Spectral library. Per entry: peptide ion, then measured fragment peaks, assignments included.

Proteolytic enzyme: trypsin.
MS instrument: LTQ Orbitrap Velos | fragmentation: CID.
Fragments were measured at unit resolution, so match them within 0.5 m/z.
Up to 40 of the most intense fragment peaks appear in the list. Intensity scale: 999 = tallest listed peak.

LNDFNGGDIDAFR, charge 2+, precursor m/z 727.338
343.10 223 b3+
393.23 213 y3+
508.30 518 y4+
567.58 120
568.43 134
587.25 157 b5-NH3+
604.42 198 b5+
611.55 118
621.40 336 y5+
644.37 192 b6-NH3+
661.55 119
662.43 124
670.86 177 y12++
678.38 141
694.47 114
700.57 190
701.45 169
704.67 117
705.53 138
708.70 245
709.59 784
710.43 328
715.56 134
717.57 353
718.51 222
736.45 147 y6+
793.44 455 y7+
816.36 114 b8-NH3+
850.44 999 y8+
851.44 289 y8+ M+1
929.45 139 b9-NH3+
947.46 139 y9-NH3+
964.52 926 y9+
965.52 356 y9+ M+1
1111.55 327 y10+
1112.56 151 y10+ M+1
1226.60 408 y11+
1227.58 155 y11+ M+1
1236.57 169
1237.56 184
Probability correct: 0.99

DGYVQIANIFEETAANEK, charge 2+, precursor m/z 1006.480
390.17 166 y3+
532.21 168 y5+
676.22 248 b6+
762.41 138 y7+
780.66 214
789.51 140 y14++
838.71 145 y15++
839.58 124
844.46 199 b8-NH3+
891.22 426 y8+
892.32 298 y8+ M+1
957.43 226 b9-NH3+
958.43 184
966.65 134
973.70 132
974.49 615 b9+
975.50 434 b9+ M+1
980.95 196
984.79 175
985.66 154
988.24 347
989.27 466
1038.38 999 y9+
1039.53 456 y9+ M+1
1121.56 126 b10+
1147.47 125
1151.58 240 y10+
1152.62 198 y10+ M+1
1240.81 125
1241.62 127
1265.47 624 y11+
1266.51 419 y11+ M+1
1336.52 948 y12+
1337.63 522 y12+ M+1
1338.60 234
1379.46 172 b12+
1449.69 329 y13+
1450.70 146 y13+ M+1
1577.69 289 y14+
1578.71 161 y14+ M+1
Probability correct: 0.99

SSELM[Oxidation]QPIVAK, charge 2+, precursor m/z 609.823
218.09 318 y2+
266.97 146
281.00 79
286.09 196 b3-H2O+
304.11 123 b3+
317.17 307 y3+
355.07 882
372.24 83
399.18 108 b4-H2O+
417.12 173 b4+
458.41 221 y8++
500.16 140
513.98 169
522.90 277 y9++
527.35 941 y5+
528.37 210 y5+ M+1
546.17 129 b5-H2O+
564.25 255 b5+
566.47 117 y10++
577.98 355
591.17 113
592.01 542
600.13 85
600.92 489 prec-H2O++
638.41 198 y6-NH3+
639.40 87 y6-NH3+ M+1
655.43 618 y6+
656.38 188 y6+ M+1
674.37 119
692.25 262 b6+
802.43 999 y7+
803.43 275 y7+ M+1
902.44 222 b8+
915.51 481 y8+
916.58 152 y8+ M+1
983.50 112 b9-H2O+
1001.46 737 b9+
1002.49 314 b9+ M+1
1072.50 299 b10+
1073.59 91 b10+ M+1
Probability correct: 0.99